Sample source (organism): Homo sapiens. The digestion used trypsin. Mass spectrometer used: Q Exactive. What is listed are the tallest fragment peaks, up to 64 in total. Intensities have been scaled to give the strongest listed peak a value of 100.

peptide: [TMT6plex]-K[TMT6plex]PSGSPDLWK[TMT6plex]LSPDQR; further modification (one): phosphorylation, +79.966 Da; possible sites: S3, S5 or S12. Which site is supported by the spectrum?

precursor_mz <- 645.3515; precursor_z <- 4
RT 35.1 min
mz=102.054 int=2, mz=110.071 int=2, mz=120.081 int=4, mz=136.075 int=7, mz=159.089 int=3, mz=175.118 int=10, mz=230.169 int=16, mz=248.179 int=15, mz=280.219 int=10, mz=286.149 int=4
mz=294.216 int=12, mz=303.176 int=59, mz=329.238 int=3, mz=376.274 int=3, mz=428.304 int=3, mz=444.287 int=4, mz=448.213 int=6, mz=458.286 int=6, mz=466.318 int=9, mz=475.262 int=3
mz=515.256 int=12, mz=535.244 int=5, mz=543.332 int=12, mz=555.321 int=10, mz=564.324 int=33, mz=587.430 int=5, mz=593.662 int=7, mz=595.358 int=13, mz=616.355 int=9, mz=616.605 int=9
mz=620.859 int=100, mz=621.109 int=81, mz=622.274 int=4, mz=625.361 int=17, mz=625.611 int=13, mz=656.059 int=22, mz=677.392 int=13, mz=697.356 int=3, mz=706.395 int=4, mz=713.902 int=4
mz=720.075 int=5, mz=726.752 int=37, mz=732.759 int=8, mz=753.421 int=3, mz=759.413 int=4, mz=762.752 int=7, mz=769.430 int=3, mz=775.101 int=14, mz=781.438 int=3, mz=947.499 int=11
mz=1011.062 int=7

So it is S12: [TMT6plex]-K[TMT6plex]PSGSPDLWK[TMT6plex]LS[Phospho]PDQR. The evidence from b(5)(2+) at 458.286, b(7)(2+) at 564.324 and b(10)(3+) at 595.358 fits S12 and not S5. Evidence: b(5)(2+) at 458.286, b(7)(2+) at 564.324 and b(10)(3+) at 595.358. Fits S12. Does not fit S3.

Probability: 0.99
Fragment matches: 159.089 (Imm-W), 175.118 (y(1)), 230.169 (tag ion), 286.149 (y(2)-NH3), 294.216 (b(1)(2+)), 303.176 (y(2)), 458.286 (b(5)(2+)), 515.256 (y(4)), 555.321 (b(7)-H2O(2+)), 564.324 (b(7)(2+)), 587.430 (b(1)), 595.358 (b(10)(3+)), 677.392 (y(9)-H3PO4(2+)), 697.356 (y(6)-H3PO4), 713.902 (b(9)(2+)), 759.413 (b(14)(3+)), 947.499 (y(15)-H3PO4(2+))